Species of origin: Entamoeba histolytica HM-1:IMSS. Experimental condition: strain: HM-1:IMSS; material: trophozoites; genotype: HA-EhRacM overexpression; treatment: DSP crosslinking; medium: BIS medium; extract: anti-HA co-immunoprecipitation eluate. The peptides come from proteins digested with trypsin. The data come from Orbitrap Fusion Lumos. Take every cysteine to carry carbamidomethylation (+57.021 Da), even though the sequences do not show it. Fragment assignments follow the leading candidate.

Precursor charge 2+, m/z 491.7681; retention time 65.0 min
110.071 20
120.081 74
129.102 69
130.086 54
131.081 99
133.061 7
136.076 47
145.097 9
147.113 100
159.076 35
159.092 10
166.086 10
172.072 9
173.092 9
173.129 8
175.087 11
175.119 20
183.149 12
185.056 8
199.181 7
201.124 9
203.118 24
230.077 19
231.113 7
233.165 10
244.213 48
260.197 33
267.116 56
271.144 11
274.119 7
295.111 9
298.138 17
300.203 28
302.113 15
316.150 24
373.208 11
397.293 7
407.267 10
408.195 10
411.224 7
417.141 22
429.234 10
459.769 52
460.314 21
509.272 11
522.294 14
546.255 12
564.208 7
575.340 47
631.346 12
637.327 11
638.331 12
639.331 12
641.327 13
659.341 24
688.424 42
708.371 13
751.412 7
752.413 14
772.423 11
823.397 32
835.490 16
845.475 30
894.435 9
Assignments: 147.113 = y1 +K, 260.197 = y2 +I, 460.314 = y4 +SL, 575.340 = y5 +D, 688.424 = y6 +I, 835.490 = y7 +F, 295.111 = b2 +M[+15.9949]F, 408.195 = b3 +I, 129.102 = y1-H2O, 130.086 = y1-NH3, 231.113 = b2-CH4SO, 546.255 = b5-CH4SO, 659.341 = b6-CH4SO, 772.423 = b7-CH4SO, 267.116 = a2, 459.769 = prec-CH4SO++, 298.138 = internal IDS-H2O, 316.150 = internal IDS, 429.234 = internal IDSL, 120.081 = F immonium
Best match: M[+15.9949]FIDSLIK (99%)
Molecular formula: C45H75N9O13S; Error: +1.2 ppm; Intensity explained: 48%; Backbone bonds with an ion: 6 of 7; From protein: 1-phosphatidylinositol 4-kinase (EHI_148700, C4LT40); Residues: 535-542; Species: Entamoeba histolytica; Observed mass: 981.522 Da